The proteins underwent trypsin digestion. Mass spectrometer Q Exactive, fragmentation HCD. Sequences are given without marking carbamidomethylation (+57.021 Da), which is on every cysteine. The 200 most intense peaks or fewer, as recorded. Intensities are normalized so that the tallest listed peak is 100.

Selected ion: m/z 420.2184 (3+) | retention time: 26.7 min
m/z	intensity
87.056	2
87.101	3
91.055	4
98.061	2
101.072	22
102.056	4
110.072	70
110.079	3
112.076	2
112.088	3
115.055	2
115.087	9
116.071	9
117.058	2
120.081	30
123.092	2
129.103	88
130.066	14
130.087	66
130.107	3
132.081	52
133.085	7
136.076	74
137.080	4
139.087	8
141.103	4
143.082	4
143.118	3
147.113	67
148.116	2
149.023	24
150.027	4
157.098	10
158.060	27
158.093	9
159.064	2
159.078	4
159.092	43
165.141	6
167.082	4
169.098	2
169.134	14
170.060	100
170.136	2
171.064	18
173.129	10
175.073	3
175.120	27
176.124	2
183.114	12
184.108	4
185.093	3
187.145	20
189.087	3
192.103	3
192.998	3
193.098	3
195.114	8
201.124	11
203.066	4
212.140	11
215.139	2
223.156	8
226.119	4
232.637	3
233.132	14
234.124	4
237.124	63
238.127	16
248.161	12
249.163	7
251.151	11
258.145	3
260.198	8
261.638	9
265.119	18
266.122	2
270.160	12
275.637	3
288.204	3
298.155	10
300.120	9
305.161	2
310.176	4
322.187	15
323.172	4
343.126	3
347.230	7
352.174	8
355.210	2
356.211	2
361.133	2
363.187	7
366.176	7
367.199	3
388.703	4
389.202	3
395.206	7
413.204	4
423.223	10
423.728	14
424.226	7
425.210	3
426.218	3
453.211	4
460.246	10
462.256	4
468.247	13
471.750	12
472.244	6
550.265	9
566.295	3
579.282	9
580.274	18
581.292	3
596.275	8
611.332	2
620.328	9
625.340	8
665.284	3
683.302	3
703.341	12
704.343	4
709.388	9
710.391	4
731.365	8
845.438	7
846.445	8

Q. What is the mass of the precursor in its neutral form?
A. 1257.633 Da, where the mass equals 3 times (m/z − 1.00728).

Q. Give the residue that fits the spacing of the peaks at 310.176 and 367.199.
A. The gap is 57.023, which matches glycine (G), residue mass 57.021.

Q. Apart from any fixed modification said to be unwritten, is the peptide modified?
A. No modifications to list.

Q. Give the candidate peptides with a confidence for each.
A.
* PSDLHLQTGYK 99%

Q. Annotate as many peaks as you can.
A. 147.113 -> y1, 310.176 -> y2, 367.199 -> y3, 468.247 -> y4, 709.388 -> y6, 846.445 -> y7, 423.728 -> y7(2+), 185.093 -> b2, 300.120 -> b3, 413.204 -> b4, 550.265 -> b5, 275.637 -> b5(2+), 129.103 -> y1-18, 130.087 -> y1-17, 579.282 -> y5-17, 167.082 -> b2-18, 323.172 -> b6-18(2+), 157.098 -> a2, 366.176 -> DLH internal, 453.211 -> SDLH internal, 101.072 -> imm(Q), 110.072 -> imm(H), 136.076 -> imm(Y), 130.107 -> y1-18+i, 137.080 -> imm(Y)+i, 148.116 -> y1+i, 424.226 -> y7(2+)+i, 710.391 -> y6+i

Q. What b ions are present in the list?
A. b2, b3, b4 and b5.

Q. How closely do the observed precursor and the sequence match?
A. A theoretical m/z of 420.2191 puts the error at -1.6 ppm.

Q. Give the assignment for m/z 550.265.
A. The ion at m/z 550.265 is b5, corresponding to the first 5 residues (PSDLH), charge 1+.